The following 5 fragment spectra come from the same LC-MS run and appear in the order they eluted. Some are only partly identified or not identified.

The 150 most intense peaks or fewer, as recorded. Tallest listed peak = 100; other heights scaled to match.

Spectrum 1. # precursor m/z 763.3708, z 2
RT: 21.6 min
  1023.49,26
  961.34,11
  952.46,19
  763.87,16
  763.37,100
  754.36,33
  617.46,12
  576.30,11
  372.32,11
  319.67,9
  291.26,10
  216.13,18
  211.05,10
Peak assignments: 952.46 y10, 1023.49 y11, 576.30 y12^2+, 216.13 y2-18, 754.36 p-18^2+, 763.37 p^2+, 763.87 p^2+ isotope
Shortlist:
#1 ESASKASSSASDLASK (confidence 0.60)
Measured neutral mass: 1524.727 Da

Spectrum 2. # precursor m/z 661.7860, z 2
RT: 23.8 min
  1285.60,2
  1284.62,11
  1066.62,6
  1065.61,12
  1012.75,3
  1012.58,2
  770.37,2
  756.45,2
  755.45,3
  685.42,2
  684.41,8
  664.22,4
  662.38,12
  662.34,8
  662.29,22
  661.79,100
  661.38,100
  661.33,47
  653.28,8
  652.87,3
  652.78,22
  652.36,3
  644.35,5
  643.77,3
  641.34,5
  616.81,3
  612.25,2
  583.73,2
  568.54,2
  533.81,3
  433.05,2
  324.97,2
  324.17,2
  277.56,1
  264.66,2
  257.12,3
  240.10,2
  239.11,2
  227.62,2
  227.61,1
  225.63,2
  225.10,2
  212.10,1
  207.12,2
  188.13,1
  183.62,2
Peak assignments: none made
Shortlist: unknown
Measured neutral mass: 1321.557 Da

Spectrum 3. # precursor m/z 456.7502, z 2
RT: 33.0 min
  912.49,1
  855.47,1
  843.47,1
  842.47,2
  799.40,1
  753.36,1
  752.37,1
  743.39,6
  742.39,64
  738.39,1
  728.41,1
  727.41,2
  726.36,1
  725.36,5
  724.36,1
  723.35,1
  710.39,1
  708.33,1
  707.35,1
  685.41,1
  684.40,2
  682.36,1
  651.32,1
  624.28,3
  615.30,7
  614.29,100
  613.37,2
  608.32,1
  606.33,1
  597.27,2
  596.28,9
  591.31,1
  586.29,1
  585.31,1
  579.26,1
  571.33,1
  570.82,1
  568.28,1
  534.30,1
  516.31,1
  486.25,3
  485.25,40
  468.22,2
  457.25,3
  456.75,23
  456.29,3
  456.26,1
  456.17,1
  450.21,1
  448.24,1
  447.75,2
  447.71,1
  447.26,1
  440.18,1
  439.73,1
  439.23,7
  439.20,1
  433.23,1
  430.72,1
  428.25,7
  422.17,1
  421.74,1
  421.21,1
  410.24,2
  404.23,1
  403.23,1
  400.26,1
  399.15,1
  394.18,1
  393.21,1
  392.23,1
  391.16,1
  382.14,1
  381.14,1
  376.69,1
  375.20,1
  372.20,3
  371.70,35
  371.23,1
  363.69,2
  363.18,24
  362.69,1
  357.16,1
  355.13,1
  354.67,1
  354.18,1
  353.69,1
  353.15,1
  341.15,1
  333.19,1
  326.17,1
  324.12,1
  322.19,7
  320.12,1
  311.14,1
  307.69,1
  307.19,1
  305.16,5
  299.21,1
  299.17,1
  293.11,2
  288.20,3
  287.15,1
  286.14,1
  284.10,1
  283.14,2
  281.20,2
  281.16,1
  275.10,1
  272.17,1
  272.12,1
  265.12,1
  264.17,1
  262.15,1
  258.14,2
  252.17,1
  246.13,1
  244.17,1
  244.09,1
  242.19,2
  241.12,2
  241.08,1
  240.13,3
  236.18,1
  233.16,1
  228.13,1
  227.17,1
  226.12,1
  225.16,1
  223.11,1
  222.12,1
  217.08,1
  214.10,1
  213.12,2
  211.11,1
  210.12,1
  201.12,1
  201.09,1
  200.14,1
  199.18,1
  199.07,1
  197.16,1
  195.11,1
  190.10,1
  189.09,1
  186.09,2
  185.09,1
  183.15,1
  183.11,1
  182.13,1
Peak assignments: none made
Shortlist: unidentified
Measured neutral mass: 911.486 Da

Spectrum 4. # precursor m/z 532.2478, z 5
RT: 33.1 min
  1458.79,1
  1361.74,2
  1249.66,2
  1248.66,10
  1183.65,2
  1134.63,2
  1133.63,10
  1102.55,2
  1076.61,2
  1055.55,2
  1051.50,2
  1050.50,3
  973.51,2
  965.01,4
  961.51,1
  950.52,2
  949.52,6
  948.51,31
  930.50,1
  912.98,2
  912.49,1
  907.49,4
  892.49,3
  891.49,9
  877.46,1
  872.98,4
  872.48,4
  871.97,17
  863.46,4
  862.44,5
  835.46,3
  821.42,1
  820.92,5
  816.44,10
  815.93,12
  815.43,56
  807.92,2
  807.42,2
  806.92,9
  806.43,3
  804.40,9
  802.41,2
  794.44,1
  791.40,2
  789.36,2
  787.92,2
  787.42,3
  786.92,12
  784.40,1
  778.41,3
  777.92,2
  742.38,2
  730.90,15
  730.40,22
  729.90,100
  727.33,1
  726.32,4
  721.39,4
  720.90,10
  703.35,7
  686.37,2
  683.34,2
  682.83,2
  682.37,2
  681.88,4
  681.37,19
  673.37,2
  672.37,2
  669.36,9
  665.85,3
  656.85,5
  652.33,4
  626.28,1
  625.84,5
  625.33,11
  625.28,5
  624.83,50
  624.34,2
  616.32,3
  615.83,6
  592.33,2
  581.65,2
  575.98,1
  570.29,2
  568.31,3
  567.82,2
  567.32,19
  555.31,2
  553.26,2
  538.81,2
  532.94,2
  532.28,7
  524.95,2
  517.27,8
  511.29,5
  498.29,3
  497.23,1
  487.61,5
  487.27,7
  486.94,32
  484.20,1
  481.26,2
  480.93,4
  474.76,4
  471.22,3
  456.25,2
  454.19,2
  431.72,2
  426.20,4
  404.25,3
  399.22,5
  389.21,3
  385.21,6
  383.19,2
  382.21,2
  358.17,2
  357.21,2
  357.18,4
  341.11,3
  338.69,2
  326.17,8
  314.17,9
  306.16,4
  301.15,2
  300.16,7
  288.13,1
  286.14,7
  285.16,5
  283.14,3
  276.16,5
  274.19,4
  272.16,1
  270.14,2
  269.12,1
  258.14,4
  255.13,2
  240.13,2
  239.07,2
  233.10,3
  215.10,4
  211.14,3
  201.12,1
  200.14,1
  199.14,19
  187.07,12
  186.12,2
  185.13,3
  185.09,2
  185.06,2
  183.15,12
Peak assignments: 338.69 y5^2+, 791.40 y6, 862.44 y7, 431.72 y7^2+, 961.51 y8, 481.26 y8^2+, 703.35 y12^2+
Shortlist:
#1 TGMSC[+57.0215]EEDLTKDTDIVADYKTHK (confidence 0.60)
Measured neutral mass: 2656.203 Da
Probably co-isolated: VVDALGNPIDGKGPINYKEK, 4+, precursor 532.54. Ions: 199.14 b2, 276.16 y2, 314.17 b3, 385.21 b4, 404.25 y3, 498.29 b5, 555.31 b6, 669.36 b7, 794.44 y6, 891.49 y7, 948.51 y8, 1076.61 y9, 1133.63 y10, 1248.66 y11, 1361.74 y12, 1458.79 y13

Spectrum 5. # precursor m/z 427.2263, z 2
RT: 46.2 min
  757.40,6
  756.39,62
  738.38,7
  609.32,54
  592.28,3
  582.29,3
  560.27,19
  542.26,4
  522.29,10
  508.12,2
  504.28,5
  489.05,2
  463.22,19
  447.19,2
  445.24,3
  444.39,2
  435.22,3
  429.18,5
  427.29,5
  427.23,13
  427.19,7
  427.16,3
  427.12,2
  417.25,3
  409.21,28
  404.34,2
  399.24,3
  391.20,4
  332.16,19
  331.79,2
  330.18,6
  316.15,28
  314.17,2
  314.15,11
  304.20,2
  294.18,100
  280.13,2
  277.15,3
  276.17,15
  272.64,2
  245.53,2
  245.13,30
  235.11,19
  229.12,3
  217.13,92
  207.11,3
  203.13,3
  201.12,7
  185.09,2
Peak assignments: none made
Shortlist: unknown
Measured neutral mass: 852.438 Da

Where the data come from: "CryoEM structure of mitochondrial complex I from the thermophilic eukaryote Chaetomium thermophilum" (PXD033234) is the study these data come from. The sample was sourced from Thermochaetoides thermophila. Mitochondrial complex I was purified from the thermophilic fungus Chaetomium thermophilum for a cryo-EM structure study. A single proteomic run checks the protein composition of the purified complex. Proteins were digested with trypsin. Mass spectrometer Orbitrap Fusion Lumos, fragmentation HCD.